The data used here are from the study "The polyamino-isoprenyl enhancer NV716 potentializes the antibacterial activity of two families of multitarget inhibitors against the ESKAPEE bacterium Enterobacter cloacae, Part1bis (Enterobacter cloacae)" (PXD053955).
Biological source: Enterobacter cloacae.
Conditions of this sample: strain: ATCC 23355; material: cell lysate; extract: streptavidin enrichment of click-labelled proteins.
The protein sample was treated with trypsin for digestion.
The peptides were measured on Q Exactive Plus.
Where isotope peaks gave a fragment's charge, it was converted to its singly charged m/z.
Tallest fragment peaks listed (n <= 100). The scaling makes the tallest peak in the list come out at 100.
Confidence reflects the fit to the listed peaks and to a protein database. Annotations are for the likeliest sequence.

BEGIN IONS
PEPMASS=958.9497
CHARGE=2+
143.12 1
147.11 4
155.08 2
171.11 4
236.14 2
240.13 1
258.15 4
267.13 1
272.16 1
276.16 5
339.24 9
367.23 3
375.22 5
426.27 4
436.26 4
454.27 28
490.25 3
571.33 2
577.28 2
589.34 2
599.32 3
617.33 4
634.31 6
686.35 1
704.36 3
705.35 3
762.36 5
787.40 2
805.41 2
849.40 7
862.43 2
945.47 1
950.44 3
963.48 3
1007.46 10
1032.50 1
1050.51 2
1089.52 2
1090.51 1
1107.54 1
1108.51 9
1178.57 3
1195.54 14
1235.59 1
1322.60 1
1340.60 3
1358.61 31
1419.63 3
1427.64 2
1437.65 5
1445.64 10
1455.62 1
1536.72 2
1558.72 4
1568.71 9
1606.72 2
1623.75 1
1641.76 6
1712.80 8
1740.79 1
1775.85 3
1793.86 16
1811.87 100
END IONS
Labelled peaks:
- 147.11: y1
- 276.16: y2
- 375.22: y3
- 490.25: y4
- 577.28: y5
- 634.31: y6
- 762.36: y8
- 849.40: y9
- 950.44: y10
- 1007.46: y11
- 1108.51: y12
- 1195.54: y13
- 1358.61: y14
- 1445.64: y15
- 1558.72: y16
- 171.11: b2
- 258.15: y2-H2O
- 1090.51: y12-H2O
- 1322.60: b14-H2O
- 143.12: a2
Likeliest peptide: VAM[Carbamidomethyl]LSYSTGTSGAGSDVEK
How sure: favoured, 75%
Not ruled out: [Carbamidomethyl]-VAMLSYSTGTSGAGSDVEK [outside chance, 10%]
The doubt is over which residue is modified.
Precursor neutral mass: 1915.885 Da